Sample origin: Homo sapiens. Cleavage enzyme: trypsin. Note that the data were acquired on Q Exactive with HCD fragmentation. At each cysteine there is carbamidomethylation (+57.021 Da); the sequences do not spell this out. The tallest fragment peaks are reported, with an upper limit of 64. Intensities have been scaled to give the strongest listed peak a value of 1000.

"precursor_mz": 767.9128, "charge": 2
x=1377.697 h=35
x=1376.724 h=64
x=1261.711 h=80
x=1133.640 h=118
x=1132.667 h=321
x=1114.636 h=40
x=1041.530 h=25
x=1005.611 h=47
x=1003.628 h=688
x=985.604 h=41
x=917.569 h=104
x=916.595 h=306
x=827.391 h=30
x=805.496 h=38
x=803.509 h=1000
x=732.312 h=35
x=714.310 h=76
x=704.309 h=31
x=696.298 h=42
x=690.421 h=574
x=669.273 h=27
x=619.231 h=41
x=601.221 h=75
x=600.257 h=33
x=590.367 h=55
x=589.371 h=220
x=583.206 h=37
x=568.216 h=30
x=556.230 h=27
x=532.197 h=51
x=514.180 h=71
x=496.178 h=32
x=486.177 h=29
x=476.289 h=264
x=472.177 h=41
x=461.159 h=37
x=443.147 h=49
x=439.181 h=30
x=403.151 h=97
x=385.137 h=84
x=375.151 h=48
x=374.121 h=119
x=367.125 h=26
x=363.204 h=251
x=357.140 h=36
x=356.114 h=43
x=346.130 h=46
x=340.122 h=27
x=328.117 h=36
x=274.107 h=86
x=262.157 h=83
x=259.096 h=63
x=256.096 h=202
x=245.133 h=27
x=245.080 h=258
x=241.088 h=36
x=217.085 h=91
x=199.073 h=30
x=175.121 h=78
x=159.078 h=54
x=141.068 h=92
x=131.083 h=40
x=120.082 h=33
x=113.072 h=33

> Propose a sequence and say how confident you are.
GTDEESILTLLTSR
Confidence: secure

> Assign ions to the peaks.
803.509,y7+
1003.628,y9+
690.421,y6+
1132.667,y10+
916.595,y8+
476.289,y4+
245.080,internal-DE
363.204,y3+
589.371,y5+
256.096,b3-H2O+
403.151,b4+
141.068,b2-H2O+
217.085,internal-TD
274.107,b3+
385.137,b4-H2O+
262.157,y2+
1261.711,y11+
175.121,y1+
714.310,b7-H2O+
601.221,b6-H2O+
514.180,b5-H2O+
259.096,internal-EE
159.078,b2+
532.197,b5+
346.130,internal-TDE
619.231,b6+
985.604,y9-H2O+
131.083,a2+
461.159,internal-DEES
328.117,internal-TDE-H2O
732.312,b7+
827.391,b8-H2O+
199.073,internal-TD-H2O
1041.530,b10-H2O+

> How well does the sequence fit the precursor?
Using the theoretical m/z of 767.9016, one obtains an error of +14.6 ppm.

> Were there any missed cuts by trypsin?
Zero missed sites.

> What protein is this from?
Annexin A5 (ANXA5, P08758), residues 32 to 45.